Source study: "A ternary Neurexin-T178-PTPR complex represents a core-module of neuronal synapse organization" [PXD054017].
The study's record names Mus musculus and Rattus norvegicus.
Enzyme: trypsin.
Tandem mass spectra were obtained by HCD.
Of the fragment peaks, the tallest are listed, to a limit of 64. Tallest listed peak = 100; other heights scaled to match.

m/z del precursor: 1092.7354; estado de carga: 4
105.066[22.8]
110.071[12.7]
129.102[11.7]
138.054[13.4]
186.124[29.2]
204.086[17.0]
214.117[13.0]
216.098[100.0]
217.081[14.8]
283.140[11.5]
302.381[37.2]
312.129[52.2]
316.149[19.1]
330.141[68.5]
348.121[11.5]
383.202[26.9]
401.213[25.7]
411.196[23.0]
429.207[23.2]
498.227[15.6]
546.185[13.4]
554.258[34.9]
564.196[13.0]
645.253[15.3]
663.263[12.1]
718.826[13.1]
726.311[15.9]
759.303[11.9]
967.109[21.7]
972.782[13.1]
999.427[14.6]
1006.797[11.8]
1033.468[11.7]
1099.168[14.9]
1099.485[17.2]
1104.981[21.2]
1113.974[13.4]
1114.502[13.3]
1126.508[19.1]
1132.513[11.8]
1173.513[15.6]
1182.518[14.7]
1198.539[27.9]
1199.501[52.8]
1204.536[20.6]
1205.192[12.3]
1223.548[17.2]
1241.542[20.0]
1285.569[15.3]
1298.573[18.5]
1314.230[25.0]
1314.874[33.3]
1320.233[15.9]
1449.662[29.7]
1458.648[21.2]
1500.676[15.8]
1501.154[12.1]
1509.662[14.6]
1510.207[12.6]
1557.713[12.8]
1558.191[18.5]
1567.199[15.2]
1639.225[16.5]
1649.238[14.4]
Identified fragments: -
Suggested sequence: no confident match
Observed mass: 4366.912 Da